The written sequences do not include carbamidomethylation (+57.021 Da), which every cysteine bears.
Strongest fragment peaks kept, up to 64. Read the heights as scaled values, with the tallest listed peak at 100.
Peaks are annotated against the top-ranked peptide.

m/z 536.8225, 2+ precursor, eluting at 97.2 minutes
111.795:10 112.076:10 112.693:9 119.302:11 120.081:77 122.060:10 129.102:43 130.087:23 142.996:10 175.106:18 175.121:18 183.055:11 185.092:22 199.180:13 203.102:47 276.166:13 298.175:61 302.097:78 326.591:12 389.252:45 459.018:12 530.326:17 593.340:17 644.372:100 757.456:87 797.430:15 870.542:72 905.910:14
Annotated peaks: y(1) +R at 175.121 | y(4) +LLE at 530.326 | y(5) +N at 644.372 | y(6) +I at 757.456 | y(7) +L at 870.542 | b(2) +TT at 203.102 | b(2)-H2O at 185.092 | b(3)-H2O at 298.175 | a(2) at 175.106
Candidate: TTLINLLER
Certainty: 99%
Modified residues: none
Chemical formula: C47H85N13O15
Intensity explained: 51%
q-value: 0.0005

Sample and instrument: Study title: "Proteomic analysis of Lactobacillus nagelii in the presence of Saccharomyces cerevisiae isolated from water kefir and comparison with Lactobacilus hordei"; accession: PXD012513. Cultures TCA-precipitated, acetone washed, urea lysis with glass-bead disruption, DTT reduction, chloroacetamide alkylation, trypsin digestion, C18 desalting; nanoLC C18 120 min gradient on Q Exactive HF, data-dependent HCD, label-free. The sample: organism: Liquorilactobacillus hordei; strain: TMW 1.1822; material: whole culture cells; treatment: none (single culture); time: 10 hour; medium: water kefir medium. Protein digestion was performed with trypsin. MS instrument: Q Exactive HF | fragmentation: HCD.